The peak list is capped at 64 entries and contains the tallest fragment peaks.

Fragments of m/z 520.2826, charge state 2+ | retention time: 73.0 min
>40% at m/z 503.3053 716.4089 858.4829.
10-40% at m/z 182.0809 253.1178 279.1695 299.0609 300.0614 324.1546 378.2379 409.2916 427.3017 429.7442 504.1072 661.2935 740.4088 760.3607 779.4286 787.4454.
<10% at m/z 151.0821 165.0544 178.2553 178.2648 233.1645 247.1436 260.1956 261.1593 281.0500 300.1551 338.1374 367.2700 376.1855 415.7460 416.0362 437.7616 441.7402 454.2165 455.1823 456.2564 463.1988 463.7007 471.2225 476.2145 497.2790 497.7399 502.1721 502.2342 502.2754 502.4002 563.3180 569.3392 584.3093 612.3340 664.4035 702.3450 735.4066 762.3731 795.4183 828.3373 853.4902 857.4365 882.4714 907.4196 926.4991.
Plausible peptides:
1. DAIRLFAAY, 99%
Modified residues: none; Mass error: +0.8 ppm; Intensity explained: 45%; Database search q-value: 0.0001; Source protein: Phosphatidylinositol-binding clathrin assembly protein (PICALM, Q13492); Residues whose order the peaks leave open: D1-A2
Fragment matches: 182.0809 -> y1+, 233.1645 -> int(LF-CO), 253.1178 -> y2+, 261.1593 -> int(LF), 300.1551 -> b3+, 324.1546 -> y3+, 429.7442 -> b8++, 456.2564 -> b4+, 471.2225 -> y4+, 569.3392 -> b5+, 584.3093 -> y5+, 716.4089 -> b6+, 740.4088 -> y6+, 787.4454 -> b7+, 853.4902 -> y7+, 858.4829 -> b8+

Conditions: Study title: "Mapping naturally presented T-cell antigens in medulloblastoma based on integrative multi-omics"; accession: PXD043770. In terms of species, the sample is from Homo sapiens. Conditions of this sample: material: brain tumor tissue; clinical group: medulloblastoma; extract: HLA class I immunoprecipitation (W6/32). The peptides were analyzed without enzymatic digestion. The measurements used Orbitrap Fusion Lumos as the mass spectrometer and CID for fragmentation.